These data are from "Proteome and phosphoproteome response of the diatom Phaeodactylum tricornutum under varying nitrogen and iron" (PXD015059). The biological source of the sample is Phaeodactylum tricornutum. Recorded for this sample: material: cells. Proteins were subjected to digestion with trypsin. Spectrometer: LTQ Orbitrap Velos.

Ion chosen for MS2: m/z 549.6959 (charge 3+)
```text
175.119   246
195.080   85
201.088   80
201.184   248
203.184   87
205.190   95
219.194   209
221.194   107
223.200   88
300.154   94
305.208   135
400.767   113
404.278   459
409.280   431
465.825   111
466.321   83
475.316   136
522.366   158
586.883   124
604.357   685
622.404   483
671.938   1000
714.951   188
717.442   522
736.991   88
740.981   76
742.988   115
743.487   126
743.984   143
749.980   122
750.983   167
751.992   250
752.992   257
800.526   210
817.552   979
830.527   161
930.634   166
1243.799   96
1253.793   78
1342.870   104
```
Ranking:
1. [iTRAQ8plex]-VAEIIPLK[iTRAQ8plex]R 99%
Matched intensity: 58%; Order not shown by the fragments: P6-K8
Fragment assignments: 175.12 = y1 | 201.09 = int AE | 400.77 = y4-NH3^2+ | 404.28 = b1 | 409.28 = y4^2+ | 465.83 = y5^2+ | 475.32 = b2 | 522.37 = y6^2+ | 586.88 = y7^2+ | 604.36 = b3 | 622.40 = y8^2+ | 717.44 = b4 | 736.99 = b8^2+ | 800.53 = y4-NH3 | 817.55 = y4 | 830.53 = b5 | 930.63 = y5 | 1243.80 = y8